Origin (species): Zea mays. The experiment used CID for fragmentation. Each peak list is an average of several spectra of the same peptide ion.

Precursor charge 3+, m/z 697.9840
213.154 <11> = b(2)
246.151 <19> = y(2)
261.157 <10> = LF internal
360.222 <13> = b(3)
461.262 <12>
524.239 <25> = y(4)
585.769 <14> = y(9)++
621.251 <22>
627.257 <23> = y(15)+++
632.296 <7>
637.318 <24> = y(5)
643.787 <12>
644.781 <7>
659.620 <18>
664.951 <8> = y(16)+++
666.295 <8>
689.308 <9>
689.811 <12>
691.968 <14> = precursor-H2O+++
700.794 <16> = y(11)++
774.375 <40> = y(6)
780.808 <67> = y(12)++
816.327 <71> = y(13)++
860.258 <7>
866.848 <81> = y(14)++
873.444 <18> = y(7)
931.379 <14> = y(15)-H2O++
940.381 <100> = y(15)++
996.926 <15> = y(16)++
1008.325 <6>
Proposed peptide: VLFTAC(+57.02)DDC(+57.02)HVHIYDAR, probability 99%
Modifications: carbamidomethylation on C6 and carbamidomethylation on C9 | Molecular formula: C90H134N26O28S2 | Theoretical neutral mass: 2090.9302 Da | Explained intensity: 83% | Bonds covered: 12 of 16 | Order taken from the database: C9-H10, Y14-D15, A16-R17